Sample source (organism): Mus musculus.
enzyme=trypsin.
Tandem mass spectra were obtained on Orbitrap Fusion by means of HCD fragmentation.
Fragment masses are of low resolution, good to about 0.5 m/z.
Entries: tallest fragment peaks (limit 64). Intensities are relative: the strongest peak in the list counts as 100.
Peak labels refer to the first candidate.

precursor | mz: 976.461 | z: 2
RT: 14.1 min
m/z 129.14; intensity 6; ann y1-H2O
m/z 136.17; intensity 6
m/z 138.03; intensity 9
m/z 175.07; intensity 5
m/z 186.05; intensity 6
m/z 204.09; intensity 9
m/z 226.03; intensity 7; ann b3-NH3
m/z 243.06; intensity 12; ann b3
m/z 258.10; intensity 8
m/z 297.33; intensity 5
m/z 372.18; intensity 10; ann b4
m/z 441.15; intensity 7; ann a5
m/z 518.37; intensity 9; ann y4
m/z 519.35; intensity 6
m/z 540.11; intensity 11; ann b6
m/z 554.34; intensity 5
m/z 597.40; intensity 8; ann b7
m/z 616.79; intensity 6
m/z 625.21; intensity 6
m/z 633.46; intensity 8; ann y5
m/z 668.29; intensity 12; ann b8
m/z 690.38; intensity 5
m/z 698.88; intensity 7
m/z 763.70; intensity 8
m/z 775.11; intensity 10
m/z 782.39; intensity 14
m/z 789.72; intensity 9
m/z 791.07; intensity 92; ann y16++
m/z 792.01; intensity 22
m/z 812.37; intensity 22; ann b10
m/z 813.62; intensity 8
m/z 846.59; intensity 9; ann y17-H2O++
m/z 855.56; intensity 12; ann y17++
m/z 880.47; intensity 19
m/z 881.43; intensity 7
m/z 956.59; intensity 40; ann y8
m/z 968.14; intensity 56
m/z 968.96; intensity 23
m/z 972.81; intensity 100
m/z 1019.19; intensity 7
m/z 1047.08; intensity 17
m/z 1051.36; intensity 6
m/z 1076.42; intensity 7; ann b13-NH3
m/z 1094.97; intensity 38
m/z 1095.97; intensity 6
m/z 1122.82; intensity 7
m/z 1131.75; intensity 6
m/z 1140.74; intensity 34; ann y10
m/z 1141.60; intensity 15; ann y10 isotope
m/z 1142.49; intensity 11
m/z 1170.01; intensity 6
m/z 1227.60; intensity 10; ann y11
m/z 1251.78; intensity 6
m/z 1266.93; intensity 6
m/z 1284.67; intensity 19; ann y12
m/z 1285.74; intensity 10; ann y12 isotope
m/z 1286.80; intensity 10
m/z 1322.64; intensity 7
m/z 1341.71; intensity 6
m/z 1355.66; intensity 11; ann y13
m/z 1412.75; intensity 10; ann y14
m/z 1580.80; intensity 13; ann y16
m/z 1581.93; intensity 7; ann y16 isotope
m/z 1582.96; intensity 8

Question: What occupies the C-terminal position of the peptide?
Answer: That is lysine (K).

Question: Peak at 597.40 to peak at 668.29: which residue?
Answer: The peaks are 70.89 apart, matching alanine (A) with residue mass 71.04.

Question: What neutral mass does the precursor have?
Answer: Evaluating 2 × (m/z − 1.00728) gives 1950.907 Da.

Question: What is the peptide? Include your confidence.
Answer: GGQEPAGAGSPSPPEDRNTK
Assignment confidence: near certain, 99%